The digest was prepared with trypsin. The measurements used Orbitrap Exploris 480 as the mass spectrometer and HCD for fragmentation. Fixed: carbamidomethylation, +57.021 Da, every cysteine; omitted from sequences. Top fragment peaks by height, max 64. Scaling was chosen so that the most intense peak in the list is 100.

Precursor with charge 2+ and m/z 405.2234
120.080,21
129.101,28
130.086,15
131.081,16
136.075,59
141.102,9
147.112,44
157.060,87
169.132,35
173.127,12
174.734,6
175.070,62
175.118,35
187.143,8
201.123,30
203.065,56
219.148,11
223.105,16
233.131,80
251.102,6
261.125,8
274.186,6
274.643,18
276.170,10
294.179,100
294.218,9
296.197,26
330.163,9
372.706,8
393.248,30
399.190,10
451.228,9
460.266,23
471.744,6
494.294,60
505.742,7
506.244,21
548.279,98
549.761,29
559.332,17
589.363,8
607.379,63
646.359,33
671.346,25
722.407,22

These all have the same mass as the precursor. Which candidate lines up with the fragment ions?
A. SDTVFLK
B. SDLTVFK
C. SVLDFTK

B = SDLTVFK.

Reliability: near certain, 99%
Ions assigned:
- 147.112: y1
- 294.179: y2
- 393.248: y3
- 494.294: y4
- 607.379: y5
- 722.407: y6
- 203.065: b2
- 129.101: y1-H2O
- 130.086: y1-NH3
- 276.170: y2-H2O
- 589.363: y5-H2O
- 399.190: b4-H2O
- 175.070: a2
- 330.163: int DLT
- 120.080: F immonium